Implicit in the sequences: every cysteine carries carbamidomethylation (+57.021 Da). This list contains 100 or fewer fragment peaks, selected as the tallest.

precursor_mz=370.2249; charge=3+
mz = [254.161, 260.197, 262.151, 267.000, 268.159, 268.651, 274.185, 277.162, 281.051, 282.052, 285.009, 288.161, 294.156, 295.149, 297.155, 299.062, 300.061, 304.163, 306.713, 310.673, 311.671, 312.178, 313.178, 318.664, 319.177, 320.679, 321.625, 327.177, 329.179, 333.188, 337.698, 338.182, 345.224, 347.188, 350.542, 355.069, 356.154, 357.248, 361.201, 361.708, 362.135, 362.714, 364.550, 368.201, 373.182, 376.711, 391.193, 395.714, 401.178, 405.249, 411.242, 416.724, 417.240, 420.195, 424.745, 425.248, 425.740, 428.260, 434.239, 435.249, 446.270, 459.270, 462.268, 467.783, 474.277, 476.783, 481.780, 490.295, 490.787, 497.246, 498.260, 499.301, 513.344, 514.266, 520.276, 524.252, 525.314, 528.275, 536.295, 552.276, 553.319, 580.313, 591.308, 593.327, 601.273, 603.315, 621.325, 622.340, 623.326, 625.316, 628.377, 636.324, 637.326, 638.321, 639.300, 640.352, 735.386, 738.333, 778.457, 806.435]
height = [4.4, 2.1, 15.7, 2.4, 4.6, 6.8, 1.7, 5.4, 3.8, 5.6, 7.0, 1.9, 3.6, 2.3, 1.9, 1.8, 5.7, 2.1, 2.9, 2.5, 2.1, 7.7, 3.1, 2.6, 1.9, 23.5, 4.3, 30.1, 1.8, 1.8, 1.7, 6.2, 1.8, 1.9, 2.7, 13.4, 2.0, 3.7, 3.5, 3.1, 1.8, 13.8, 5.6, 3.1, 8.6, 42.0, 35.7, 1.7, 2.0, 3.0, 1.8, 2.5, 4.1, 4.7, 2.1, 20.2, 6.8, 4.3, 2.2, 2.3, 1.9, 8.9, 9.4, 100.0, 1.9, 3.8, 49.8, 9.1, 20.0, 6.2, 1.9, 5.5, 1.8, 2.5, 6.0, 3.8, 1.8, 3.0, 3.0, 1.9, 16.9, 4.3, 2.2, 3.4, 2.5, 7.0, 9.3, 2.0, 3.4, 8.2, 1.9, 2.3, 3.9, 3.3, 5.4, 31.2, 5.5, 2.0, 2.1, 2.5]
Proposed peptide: RPQDRVPLK - 0.99
Elemental formula: C48H85N17O13
Theoretical neutral mass: 1107.6513 Da
Explained intensity: 23%
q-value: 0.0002
Residues whose order the peaks leave open: Q3-D4
Assignments: 254.161 = b2 | 260.197 = y2 | 306.713 = y5++ | 318.664 = b5-NH3++ | 327.177 = b5++ | 357.248 = y3 | 364.550 = prec-NH3+++ | 368.201 = b6-NH3++ | 376.711 = b6++ | 416.724 = b7-NH3++ | 428.260 = y7++ | 476.783 = y8++ | 481.780 = b8++ | 497.246 = b4 | 636.324 = b5-NH3 | 735.386 = b6-NH3

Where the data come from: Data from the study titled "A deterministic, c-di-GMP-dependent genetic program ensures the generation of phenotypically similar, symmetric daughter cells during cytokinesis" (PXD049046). Organism(s): Myxococcus xanthus. The sample: material: cells; treatment: biotin 100 µM and cephalexin 35 µg/ml; time: 4 h; medium: 1% CTT liquid medium; extract: streptavidin enrichment of biotinylated proteins, on-bead tryptic digest. Protease for the digest: trypsin. Acquired on Orbitrap Exploris 480 with HCD.